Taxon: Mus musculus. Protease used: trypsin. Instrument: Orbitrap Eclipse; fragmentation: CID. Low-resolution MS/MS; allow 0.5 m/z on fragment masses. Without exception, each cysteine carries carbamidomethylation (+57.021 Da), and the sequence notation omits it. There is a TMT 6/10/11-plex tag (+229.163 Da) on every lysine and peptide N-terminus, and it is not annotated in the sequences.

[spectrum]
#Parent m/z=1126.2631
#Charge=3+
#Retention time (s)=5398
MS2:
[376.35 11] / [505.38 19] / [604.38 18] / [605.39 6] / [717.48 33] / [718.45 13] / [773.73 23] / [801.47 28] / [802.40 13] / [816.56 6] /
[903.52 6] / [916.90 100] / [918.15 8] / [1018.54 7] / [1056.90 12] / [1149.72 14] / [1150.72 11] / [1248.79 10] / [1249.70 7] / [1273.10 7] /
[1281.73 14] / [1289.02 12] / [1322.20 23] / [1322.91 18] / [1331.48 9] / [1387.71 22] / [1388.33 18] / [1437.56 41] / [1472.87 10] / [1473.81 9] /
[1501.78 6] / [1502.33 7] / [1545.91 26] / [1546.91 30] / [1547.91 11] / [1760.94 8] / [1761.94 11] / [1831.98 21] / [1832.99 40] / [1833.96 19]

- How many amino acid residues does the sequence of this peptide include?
  The peptide is 26 residues long.

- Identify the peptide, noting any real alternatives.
  TLEDLPGFQELCQAPSLVMDSVIVEK
Match confidence: almost certain, 99%

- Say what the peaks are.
  y1 at 376.35 | y2 at 505.38 | y3 at 604.38 | y3 13C at 605.39 | y4 at 717.48 | y4 13C at 718.45 | y12^2+ at 773.73 | b5 at 801.47 | b5 13C at 802.40 | y5 at 816.56 | y6 at 903.52 | b14^2+ at 916.90 | y7 at 1018.54 | y8 at 1149.72 | y8 13C at 1150.72 | y9 at 1248.79 | y9 13C at 1249.70 | y21^2+ at 1289.02 | b11 at 1472.87 | b11 13C at 1473.81 | y12 at 1545.91 | y12 13C at 1546.91 | b13 at 1760.94 | b14 at 1831.98

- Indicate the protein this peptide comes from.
  Proliferation marker protein Ki-67 (Mki67, E9PVX6), residues 2512 to 2537.